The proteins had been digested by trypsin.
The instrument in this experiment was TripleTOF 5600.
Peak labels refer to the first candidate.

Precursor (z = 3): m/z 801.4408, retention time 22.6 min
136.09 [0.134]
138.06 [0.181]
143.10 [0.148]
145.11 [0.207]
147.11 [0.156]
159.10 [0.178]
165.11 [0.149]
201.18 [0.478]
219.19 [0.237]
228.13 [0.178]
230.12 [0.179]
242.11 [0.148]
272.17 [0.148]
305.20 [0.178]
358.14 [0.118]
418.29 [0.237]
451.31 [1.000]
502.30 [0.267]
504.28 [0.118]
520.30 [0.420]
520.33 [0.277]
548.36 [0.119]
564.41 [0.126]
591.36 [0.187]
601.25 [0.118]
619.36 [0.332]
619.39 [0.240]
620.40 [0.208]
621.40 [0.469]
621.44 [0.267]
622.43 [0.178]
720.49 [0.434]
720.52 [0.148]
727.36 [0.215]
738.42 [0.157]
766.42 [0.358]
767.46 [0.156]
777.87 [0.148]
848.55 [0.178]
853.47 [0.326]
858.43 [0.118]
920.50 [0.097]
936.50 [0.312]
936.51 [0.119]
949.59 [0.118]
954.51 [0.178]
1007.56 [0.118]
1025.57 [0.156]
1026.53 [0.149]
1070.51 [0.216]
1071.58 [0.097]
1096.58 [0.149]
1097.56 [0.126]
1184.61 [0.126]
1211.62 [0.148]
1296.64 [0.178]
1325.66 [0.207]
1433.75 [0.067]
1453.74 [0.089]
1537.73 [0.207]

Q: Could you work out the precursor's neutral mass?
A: 2401.301 Da, where the mass equals 3 times (m/z − 1.00728).

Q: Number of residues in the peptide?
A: 17 residues long.

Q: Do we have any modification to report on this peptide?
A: Yes, modified as follows: an iTRAQ 8-plex tag on the N-terminus and an iTRAQ 8-plex tag on K17.

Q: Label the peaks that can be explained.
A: 451.31 -> y1, 564.41 -> y2, 720.49 -> y4, 848.55 -> y5, 949.59 -> y6, 520.30 -> b2, 853.47 -> b5, 954.51 -> b6, 1025.57 -> b7, 1096.58 -> b8, 1211.62 -> b9, 1325.66 -> b10, 1453.74 -> b11, 766.42 -> y12-H2O 2+, 502.30 -> b2-H2O, 936.51 -> b6-H2O, 1007.56 -> b7-H2O, 1537.73 -> b12-NH3, 358.14 -> int. DNQ

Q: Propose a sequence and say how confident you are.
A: [iTRAQ8plex]-SQVFSTAADNQTQVGIK[iTRAQ8plex]
Est. probability: 0.99
Other candidates: none

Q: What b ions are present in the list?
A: b2, b5, b6, b7, b8, b9, b10 and b11.

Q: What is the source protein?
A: Heat shock 70 kDa protein, mitochondrial (Ahy_A10g050887, A0A445BAR6), residues 463 to 479 (not unique: other genes encoding it, 3).

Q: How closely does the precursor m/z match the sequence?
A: Taking 801.4427 as the calculated m/z, the error equals -2.4 ppm.